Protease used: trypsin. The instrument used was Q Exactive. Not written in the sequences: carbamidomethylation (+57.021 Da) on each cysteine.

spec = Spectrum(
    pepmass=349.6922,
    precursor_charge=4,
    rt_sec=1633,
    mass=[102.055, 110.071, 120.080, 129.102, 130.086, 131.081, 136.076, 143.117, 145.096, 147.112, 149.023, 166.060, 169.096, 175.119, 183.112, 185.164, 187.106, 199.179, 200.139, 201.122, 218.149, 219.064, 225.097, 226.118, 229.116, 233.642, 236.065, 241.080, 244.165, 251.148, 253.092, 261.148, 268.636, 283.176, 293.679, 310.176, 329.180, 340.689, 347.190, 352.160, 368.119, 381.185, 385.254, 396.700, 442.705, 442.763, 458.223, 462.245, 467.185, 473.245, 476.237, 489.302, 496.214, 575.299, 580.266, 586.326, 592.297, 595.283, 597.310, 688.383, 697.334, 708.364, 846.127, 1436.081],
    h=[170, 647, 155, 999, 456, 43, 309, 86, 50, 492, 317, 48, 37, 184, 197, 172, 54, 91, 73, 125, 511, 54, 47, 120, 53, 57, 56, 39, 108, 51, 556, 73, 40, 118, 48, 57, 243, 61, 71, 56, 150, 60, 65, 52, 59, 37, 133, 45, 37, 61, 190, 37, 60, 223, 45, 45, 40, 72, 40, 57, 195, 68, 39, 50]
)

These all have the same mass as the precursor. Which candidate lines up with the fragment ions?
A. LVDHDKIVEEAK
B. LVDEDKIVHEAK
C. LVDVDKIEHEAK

A. Matched ions (b and y): 9 for A, 4 for B and 4 for C.

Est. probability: 0.99
What each peak is: y1 147.112, y2 218.149, y3 347.190, y4 476.237, y5 575.299, y6 688.383, y10++ 592.297, b5 580.266, b6 708.364, y1-H2O 129.102, y1-NH3 130.086, y2-H2O 200.139, y2-NH3 201.122, y3-H2O 329.180, y4-H2O 458.223, b3-H2O 310.176, a2 185.164, internal VDH 352.160, internal DHD 368.119, internal HDK 381.185, internal VDHD 467.185, internal DHDK 496.214, Imm-E 102.055, Imm-H 110.071